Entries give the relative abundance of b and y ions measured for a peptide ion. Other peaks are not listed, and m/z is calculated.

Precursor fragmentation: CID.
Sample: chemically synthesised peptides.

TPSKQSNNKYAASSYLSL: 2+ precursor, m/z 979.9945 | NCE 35
286.140|1 "b3"
332.218|1 "y3"
414.235|3 "b4"
493.257|1 "b9^2"
495.281|2 "y4"
542.293|4 "b5"
574.788|1 "b10^2"
582.313|2 "y5"
610.307|1 "b11^2"
629.325|2 "b6"
645.826|3 "b12^2"
669.345|4 "y6"
689.341|6 "b13^2"
709.352|1 "y13^2"
732.857|7 "b14^2"
740.383|3 "y7"
743.368|6 "b7"
773.381|1 "y14^2"
811.420|5 "y8"
814.389|26 "b15^2"
837.428|9 "y15^2"
857.411|19 "b8"
870.931|100 "b16^2"
880.944|17 "y16^2"
914.447|61 "b17^2"
929.471|4 "y17^2"
974.483|1 "y9"
985.506|4 "b9"
1102.578|5 "y10"
1148.569|12 "b10"
1216.621|4 "y11"
1219.607|18 "b11"
1290.644|24 "b12"
1330.664|3 "y12"
1377.676|9 "b13"
1417.696|9 "y13"
1464.708|5 "b14"
1545.754|5 "y14"
1627.771|1 "b15"
1673.849|1 "y15"
1740.855|1 "b16"
1760.881|1 "y16"

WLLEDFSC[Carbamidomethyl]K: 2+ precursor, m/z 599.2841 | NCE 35
300.171|44 "b2"
307.143|5 "y2"
328.639|1 "y5^2"
394.175|19 "y3"
413.255|12 "b3"
506.244|1 "y8^2"
541.244|21 "y4"
542.297|12 "b4"
656.271|26 "y5"
657.324|13 "b5"
785.313|50 "y6"
804.393|3 "b6"
891.425|1 "b7"
898.398|100 "y7"
1011.482|11 "y8"
1051.455|2 "b8"

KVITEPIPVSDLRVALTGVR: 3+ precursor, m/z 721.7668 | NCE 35
228.171|1 "b2"
273.174|1 "y5^2"
274.187|1 "y2"
286.176|1 "b5^2"
331.209|1 "y3"
341.255|3 "b3"
358.227|1 "y7^2"
432.257|1 "y4"
436.277|1 "y8^2"
442.302|2 "b4"
489.305|1 "b9^2"
492.819|34 "y9^2"
545.341|1 "y5"
550.333|1 "y10^2"
571.345|12 "b5"
590.335|2 "b11^2"
593.849|2 "y11^2"
616.378|1 "y6"
643.383|2 "y12^2"
646.877|1 "b12^2"
691.909|13 "y13^2"
715.446|5 "y7"
724.927|1 "b13^2"
748.451|4 "y14^2"
774.461|1 "b14^2"
781.482|3 "b7"
796.978|100 "y15^2"
861.499|10 "y16^2"
866.522|2 "b16^2"
871.547|1 "y8"
912.023|62 "y17^2"
945.557|3 "b18^2"
968.565|86 "y18^2"
977.603|1 "b9"
984.631|4 "y9"
995.091|4 "b19^2"
1018.099|22 "y19^2"
1099.658|1 "y10"
1179.662|9 "b11"
1186.690|1 "y11"
1285.759|1 "y12"
1382.811|1 "y13"
1495.896|1 "y14"

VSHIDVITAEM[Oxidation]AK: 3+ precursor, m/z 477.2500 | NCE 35
147.113|2 "y1"
183.096|1 "y3^2"
187.108|2 "b2"
218.150|2 "y2"
219.129|1 "b4^2"
283.136|6 "y5^2"
324.167|4 "b3"
326.177|1 "b6^2"
333.660|70 "y6^2"
365.185|6 "y3"
382.719|62 "b7^2"
390.202|14 "y7^2"
433.243|23 "b8^2"
437.251|3 "b4"
439.736|4 "y8^2"
468.761|22 "b9^2"
494.228|29 "y4"
497.250|1 "y9^2"
533.282|6 "b10^2"
552.278|7 "b5"
565.265|30 "y5"
606.800|3 "b11^2"
622.321|17 "y11^2"
642.319|8 "b12^2"
651.346|33 "b6"
666.313|100 "y6"
764.430|34 "b7"
779.397|2 "y7"
865.478|2 "b8"
936.515|1 "b9"

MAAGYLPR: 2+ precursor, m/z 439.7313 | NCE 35
175.119|21 "y1"
203.085|34 "b2"
272.172|11 "y2"
274.122|22 "b3"
303.174|2 "y5^2"
331.143|6 "b4"
338.692|8 "y6^2"
374.211|3 "y7^2"
385.256|26 "y3"
494.207|14 "b5"
548.319|17 "y4"
605.341|41 "y5"
607.291|7 "b6"
676.378|100 "y6"
704.344|1 "b7"
747.415|20 "y7"

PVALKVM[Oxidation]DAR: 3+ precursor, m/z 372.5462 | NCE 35
175.119|1 "y1"
181.095|1 "y3^2"
197.128|9 "b2"
246.156|29 "y2"
254.613|1 "y4^2"
255.176|1 "b5^2"
268.166|2 "b3"
304.147|3 "y5^2"
304.710|3 "b6^2"
361.183|1 "y3"
378.228|1 "b7^2"
381.250|1 "b4"
424.737|7 "y7^2"
435.741|11 "b8^2"
460.255|100 "y8^2"
508.218|2 "y4"
509.345|1 "b5"
509.789|32 "y9^2"
607.287|4 "y5"
608.413|1 "b6"
735.382|1 "y6"
755.448|1 "b7"
848.466|1 "y7"

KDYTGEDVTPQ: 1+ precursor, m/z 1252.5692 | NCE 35
407.193|1 "b3"
444.245|1 "y4"
508.240|1 "b4"
559.272|1 "y5"
565.262|1 "b5"
688.315|1 "y6"
694.304|6 "b6"
745.336|1 "y7"
809.331|18 "b7"
846.384|2 "y8"
908.400|22 "b8"
1009.447|100 "y9"
1106.500|4 "b10"
1124.474|1 "y10"

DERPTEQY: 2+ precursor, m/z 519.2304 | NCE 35
182.081|38 "y1"
245.077|8 "b2"
300.143|1 "b5^2"
310.140|22 "y2"
364.664|5 "b6^2"
397.196|8 "y6^2"
401.178|62 "b3"
428.693|68 "b7^2"
439.182|4 "y3"
461.717|5 "y7^2"
498.231|2 "b4"
540.230|1 "y4"
599.278|13 "b5"
637.283|48 "y5"
728.321|57 "b6"
793.384|11 "y6"
856.380|100 "b7"
922.427|1 "y7"

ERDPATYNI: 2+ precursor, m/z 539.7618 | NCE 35
246.145|29 "y2"
285.138|1 "b5^2"
286.151|5 "b2"
401.178|10 "b3"
409.208|26 "y3"
417.193|3 "b7^2"
474.215|100 "b8^2"
475.241|7 "y8^2"
498.231|1 "b4"
510.256|17 "y4"
569.268|21 "b5"
581.293|1 "y5"
670.315|30 "b6"
678.346|8 "y6"
793.373|6 "y7"
833.379|50 "b7"
947.422|21 "b8"
949.474|9 "y8"

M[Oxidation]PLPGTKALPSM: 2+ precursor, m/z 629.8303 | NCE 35
237.090|6 "y2"
245.095|20 "b2"
334.143|36 "y3"
358.180|43 "b3"
371.202|1 "b7^2"
374.207|1 "y7^2"
447.227|4 "y4"
451.244|7 "y9^2"
455.232|3 "b4"
463.262|1 "b9^2"
507.786|30 "y10^2"
511.789|6 "b10^2"
512.254|3 "b5"
518.264|2 "y5"
555.305|15 "b11^2"
556.313|4 "y11^2"
613.301|7 "b6"
646.359|3 "y6"
741.396|3 "b7"
747.407|1 "y7"
804.428|5 "y8"
812.433|2 "b8"
901.481|100 "y9"
925.518|49 "b9"
1014.565|9 "y10"
1022.570|3 "b10"
1109.602|1 "b11"
1111.618|1 "y11"